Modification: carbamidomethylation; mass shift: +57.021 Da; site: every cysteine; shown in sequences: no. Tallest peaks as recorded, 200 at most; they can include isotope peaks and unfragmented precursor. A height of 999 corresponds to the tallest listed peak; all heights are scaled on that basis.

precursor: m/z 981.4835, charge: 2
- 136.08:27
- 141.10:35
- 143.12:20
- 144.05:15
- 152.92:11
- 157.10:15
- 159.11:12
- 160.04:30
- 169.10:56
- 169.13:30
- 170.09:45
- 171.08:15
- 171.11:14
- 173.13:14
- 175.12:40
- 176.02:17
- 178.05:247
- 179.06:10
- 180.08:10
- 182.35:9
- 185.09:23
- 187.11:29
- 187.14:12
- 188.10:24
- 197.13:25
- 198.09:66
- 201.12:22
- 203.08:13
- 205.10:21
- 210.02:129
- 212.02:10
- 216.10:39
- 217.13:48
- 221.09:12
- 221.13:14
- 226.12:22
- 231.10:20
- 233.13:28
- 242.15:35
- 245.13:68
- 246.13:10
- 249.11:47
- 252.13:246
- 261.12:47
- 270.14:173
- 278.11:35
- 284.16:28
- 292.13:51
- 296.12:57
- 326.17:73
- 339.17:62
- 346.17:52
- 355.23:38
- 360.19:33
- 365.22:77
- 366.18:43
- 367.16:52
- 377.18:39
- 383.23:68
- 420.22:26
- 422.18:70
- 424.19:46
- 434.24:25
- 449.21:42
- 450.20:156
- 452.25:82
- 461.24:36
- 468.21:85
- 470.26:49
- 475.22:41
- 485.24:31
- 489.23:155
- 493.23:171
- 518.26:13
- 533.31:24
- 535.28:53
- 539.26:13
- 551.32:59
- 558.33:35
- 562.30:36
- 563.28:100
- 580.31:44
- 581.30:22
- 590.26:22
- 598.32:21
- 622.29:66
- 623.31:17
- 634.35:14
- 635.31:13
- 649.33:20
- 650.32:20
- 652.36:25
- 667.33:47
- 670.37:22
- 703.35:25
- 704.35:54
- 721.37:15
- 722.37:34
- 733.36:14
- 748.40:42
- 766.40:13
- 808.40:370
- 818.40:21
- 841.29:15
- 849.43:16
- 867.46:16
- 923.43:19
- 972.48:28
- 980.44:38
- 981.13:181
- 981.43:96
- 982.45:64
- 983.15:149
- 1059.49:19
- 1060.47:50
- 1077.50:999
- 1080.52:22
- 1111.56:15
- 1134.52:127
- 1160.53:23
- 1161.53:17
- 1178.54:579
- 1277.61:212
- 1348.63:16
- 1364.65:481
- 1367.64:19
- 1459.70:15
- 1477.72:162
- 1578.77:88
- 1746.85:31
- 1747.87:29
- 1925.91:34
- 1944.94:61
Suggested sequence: QSPATLSVTPGDSVSLSCR
Probability: 0.99
Not ruled out: nothing close
Molecular formula: C80H136N24O31S
Backbone bonds with an ion: 13 of 18
Termini: one end was not made by the enzyme
Residues whose order the peaks leave open: Q1-S2, P3-A4, P10-G11, S15-L16, S17-C18
Peak labels:
- 141.10: internal-PA-28
- 157.10: internal-SP-28
- 159.11: internal-SV-28
- 169.10: internal-PA
- 173.13: internal-LS-28
- 175.12: y1
- 185.09: internal-SP
- 187.11: internal-SV
- 188.10: a2
- 198.09: b2-18
- 201.12: internal-LS
- 216.10: b2
- 252.13: internal-PAT-18
- 270.14: internal-PAT
- 296.12: b3-17
- 366.18: b4-18
- 367.16: b4-17
- 383.23: internal-PATL
- 422.18: y3
- 468.21: b5-17
- 470.26: internal-PATLS
- 485.24: b5
- 580.31: b6-18
- 598.32: b6
- 622.29: y5
- 667.33: b7-18
- 703.35: y6-18
- 721.37: y6
- 766.40: b8-18
- 808.40: y7
- 867.46: b9-18
- 923.43: y8
- 972.48: precursor-18^2
- 1059.49: y10-18
- 1060.47: y10-17
- 1077.50: y10
- 1160.53: y11-18
- 1178.54: y11
- 1277.61: y12
- 1364.65: y13
- 1459.70: y14-18
- 1477.72: y14
- 1578.77: y15
- 1746.85: y17

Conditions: Species: Mus musculus. Recorded for this sample: strain: C57BL/6J; material: testis; time: 8 weeks of age; extract: calmodulin immunoprecipitation eluate. Digestion protease: trypsin. Spectrometer: Q Exactive HF. The software merged each recognised isotope cluster into one peak at charge 1.